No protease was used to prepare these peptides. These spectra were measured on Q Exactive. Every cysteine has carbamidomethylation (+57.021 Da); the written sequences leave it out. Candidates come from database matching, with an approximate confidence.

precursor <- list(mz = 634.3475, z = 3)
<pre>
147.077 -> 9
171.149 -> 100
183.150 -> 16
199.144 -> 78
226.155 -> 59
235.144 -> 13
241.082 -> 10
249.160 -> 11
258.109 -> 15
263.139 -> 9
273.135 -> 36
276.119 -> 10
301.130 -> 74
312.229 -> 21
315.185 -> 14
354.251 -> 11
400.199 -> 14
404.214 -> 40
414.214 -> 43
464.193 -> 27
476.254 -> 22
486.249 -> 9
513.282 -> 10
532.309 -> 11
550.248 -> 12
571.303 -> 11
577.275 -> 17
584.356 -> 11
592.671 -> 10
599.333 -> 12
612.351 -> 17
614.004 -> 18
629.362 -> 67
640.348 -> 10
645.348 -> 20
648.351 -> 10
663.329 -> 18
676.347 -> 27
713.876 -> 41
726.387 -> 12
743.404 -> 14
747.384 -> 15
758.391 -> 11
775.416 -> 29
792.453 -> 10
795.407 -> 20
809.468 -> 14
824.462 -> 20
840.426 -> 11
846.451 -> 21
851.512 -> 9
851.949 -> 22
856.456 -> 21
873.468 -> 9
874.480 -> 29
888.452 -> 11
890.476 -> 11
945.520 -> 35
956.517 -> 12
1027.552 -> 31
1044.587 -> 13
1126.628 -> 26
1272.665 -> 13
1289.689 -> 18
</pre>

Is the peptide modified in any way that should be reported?
No, there is none to report.

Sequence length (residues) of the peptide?
Residues: 16.

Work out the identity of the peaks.
276.12,y2
404.21,y3
532.31,y4
629.36,y5
315.19,y5 2+
743.40,y6
956.52,y8
1027.55,y9
1126.63,y10
1289.69,y11
645.35,y11 2+
713.88,y12 2+
795.41,y13 2+
851.95,y14 2+
199.14,b2
312.23,b3
612.35,b5
775.42,b6
874.48,b7
945.52,b8
1044.59,b9
1272.67,b11
258.11,y2-H2O
840.43,y7-NH3
571.30,b10-NH3 2+
171.15,a2
584.36,a5
226.16,internal PK
235.14,internal YV-CO
263.14,internal YV
273.14,internal YH-CO
301.13,internal YH
354.25,internal PKK
400.20,internal HYV
414.21,internal LYH
464.19,internal YHY
513.28,internal VLYH
577.28,internal LYHY

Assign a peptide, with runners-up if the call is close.
#1 VVLYHYVAVNNPKKQE, probability 99%

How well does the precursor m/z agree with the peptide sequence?
The theoretical value, m/z 634.3475, yields a relative error of 0.0 ppm.